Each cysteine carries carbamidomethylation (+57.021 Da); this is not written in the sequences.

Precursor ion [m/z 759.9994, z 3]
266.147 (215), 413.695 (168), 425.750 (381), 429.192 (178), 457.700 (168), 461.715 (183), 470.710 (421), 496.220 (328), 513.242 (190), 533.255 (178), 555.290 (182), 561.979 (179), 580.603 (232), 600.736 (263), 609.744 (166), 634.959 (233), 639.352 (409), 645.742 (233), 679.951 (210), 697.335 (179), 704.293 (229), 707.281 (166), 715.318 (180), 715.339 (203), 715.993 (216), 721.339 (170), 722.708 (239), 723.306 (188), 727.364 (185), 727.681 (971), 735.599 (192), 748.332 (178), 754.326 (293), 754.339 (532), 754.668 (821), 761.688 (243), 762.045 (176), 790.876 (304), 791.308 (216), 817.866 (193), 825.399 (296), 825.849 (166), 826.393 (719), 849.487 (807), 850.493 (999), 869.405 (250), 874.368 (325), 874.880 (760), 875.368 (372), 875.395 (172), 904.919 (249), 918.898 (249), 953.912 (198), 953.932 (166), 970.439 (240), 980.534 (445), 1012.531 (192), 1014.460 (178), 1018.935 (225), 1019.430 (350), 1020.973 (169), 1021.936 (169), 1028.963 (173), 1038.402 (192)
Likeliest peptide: QLMAS(ph)PSQDMEMPLINQHK - 55%; alternatively QLMASPS(ph)QDMEMPLINQHK - 45%
Taxon: Homo sapiens
Peak annotations (first sequence): b5-H3PO4 (513.242); y9^2 (555.290); y5 (639.352); b7-H3PO4 (697.335); p-NH3^3 (754.326); b8-H3PO4 (825.399); y7 (849.487); y8 (980.534); y17^2 (1018.935); y17^2 13C (1019.430); b9 (1038.402)

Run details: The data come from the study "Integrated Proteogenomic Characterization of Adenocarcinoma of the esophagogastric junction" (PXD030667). This one is from Homo sapiens. Digestion was done with trypsin. Measurements were performed with autoflex as the instrument.